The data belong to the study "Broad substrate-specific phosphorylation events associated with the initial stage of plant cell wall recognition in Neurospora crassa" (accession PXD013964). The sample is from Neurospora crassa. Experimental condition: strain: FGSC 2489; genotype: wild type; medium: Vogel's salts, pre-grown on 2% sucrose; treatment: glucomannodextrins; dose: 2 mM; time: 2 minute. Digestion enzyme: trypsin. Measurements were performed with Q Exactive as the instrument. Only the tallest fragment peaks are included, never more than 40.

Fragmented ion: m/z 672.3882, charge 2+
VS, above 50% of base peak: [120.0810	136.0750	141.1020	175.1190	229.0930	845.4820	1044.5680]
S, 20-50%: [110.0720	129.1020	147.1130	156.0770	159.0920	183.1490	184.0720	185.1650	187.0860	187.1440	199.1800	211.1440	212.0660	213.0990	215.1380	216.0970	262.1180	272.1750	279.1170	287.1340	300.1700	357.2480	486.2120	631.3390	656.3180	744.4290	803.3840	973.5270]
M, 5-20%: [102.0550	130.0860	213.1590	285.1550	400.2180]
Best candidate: ITNAVLNFNPLK
Confidence in the match: good
Alternative assignments: none
PTMs: none
Precursor error: +0.7 ppm
Bond coverage: 5 of 11
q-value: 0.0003
From protein: Symplekin/Pta1 N-terminal domain-containing protein (NCU09128, V5IPN5)
Protein positions: 239-250
Order taken from the database: I1-T2, N3-A4, L6-N9, P10-L11
Labelled peaks:
y7: 845.48
Imm-F: 120.08
y3: 357.25
y1-H2O: 129.10
a2: 187.14
b2: 215.14
y1: 147.11
b4: 400.22
y1-NH3: 130.09